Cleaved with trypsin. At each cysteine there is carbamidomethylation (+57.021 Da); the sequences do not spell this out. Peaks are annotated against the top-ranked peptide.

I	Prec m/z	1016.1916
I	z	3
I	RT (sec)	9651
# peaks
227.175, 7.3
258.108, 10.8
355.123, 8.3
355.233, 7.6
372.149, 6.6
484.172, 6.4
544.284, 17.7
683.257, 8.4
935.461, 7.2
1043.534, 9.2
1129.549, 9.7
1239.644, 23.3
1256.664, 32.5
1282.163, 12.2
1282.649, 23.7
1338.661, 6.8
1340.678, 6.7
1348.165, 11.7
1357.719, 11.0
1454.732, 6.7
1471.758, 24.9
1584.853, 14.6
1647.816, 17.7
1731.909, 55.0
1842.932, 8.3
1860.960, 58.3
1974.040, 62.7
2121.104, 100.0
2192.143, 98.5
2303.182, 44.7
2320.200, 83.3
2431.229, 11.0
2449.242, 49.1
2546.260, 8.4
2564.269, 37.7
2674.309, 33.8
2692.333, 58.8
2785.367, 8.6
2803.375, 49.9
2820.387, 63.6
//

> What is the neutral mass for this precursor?
From (m/z − 1.00728) × 3 we get 3045.553 Da.

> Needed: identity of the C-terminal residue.
R = arginine.

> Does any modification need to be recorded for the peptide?
No, none.

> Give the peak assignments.
y5 at 544.284; y12 at 1256.664; y13 +T at 1357.719; y14 +N at 1471.758; y15 +I at 1584.853; y16 +F at 1731.909; y17 +E at 1860.960; y18 +L at 1974.040; y19 +F at 2121.104; y20 +A at 2192.143; y21 +Q at 2320.200; y22 +E at 2449.242; y24 +EN at 2692.333; y25 +Q at 2820.387; b2 +LI at 227.175; b3 +Q at 355.233; y12-17 at 1239.644; y13-17 at 1340.678; y14-17 at 1454.732; y17-18 at 1842.932; y21-17 at 2303.182; y22-18 at 2431.229; y23-17 at 2546.260; y24-18 at 2674.309; y25-17 at 2803.375; int QE at 258.108; int QEN at 372.149

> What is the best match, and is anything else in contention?
LIQENEQAFLEFINTPVTGTTRPGSQR
Est. probability: 0.99
Other possibilities: none in contention

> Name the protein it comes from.
UV excision repair protein RAD23 (Rad23, A9CBJ4), residues 273 to 299.

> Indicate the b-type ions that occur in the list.
b2 and b3.

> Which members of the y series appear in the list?
y5, y12, y13, y14, y15, y16, y17, y18, y19, y20, y21, y22, y24 and y25.

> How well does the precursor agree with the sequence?
The deviation from the calculated m/z of 1016.1913 is +0.3 ppm.